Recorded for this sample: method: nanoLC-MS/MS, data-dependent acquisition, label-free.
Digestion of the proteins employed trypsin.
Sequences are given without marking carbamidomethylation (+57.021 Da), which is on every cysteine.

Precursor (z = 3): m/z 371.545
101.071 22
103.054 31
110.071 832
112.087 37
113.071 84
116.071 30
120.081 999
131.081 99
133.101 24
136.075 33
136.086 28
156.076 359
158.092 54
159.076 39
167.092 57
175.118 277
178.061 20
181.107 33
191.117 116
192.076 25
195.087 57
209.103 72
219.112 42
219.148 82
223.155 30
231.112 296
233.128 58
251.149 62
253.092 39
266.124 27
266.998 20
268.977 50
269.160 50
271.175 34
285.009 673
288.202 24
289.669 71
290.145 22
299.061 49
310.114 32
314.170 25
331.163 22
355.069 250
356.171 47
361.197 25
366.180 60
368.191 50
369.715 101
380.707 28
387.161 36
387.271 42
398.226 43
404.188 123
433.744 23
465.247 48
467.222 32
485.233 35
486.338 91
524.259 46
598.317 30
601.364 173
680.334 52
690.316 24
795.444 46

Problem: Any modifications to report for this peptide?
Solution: No, none.

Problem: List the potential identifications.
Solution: VFAGHDVVLR [near certain]

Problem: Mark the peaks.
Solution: 110.071 [Imm-H], 112.087 [Imm-R-NH3], 120.081 [Imm-F], 158.092 [y1-NH3+], 167.092 [internal GH-CO], 175.118 [y1+], 191.117 [internal FA-CO], 195.087 [internal GH], 219.112 [internal FA], 219.148 [a2+], 253.092 [internal HD], 266.124 [internal AGH], 271.175 [y2-NH3+], 288.202 [y2+], 310.114 [internal GHD], 314.170 [internal DVV], 369.715 [y6++], 387.271 [y3+], 398.226 [y7++], 433.744 [y8++], 486.338 [y4+], 601.364 [y5+], 795.444 [y7+]

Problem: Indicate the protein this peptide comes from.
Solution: Alpha-1-B glycoprotein like 1 (A1bgl1, F1LYQ4), residues 388 to 397.

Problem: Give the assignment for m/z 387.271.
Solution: The annotation at m/z 387.271 is y3+, which stands for the last 3 residues (VLR), charge 1+.

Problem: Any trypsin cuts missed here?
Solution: There are none.

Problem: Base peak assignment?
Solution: m/z 120.081: Imm-F, the immonium ion of phenylalanine.